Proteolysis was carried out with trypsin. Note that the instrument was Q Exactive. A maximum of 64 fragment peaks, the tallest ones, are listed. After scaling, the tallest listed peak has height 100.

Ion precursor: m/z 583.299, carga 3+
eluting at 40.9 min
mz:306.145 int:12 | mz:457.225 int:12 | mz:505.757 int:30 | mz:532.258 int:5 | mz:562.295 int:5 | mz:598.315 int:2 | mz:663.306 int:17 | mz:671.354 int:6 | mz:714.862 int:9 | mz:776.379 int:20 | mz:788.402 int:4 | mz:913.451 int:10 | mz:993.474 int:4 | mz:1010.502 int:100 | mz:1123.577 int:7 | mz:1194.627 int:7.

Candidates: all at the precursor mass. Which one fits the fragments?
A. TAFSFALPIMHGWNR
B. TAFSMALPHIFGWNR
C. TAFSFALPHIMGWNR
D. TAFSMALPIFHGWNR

Answer: C
How many b and y ions does each candidate match? 11 for A, 4 for B, 13 for C and 4 for D.

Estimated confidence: confident
Assignments: 532.26: y4; 663.31: y5; 776.38: y6; 913.45: y7; 457.23: y7^2+; 1010.50: y8; 505.76: y8^2+; 1123.58: y9; 562.30: y9^2+; 1194.63: y10; 671.35: y11^2+; 714.86: y12^2+; 788.40: y13^2+; 993.47: y8-NH3; 306.15: internal AFS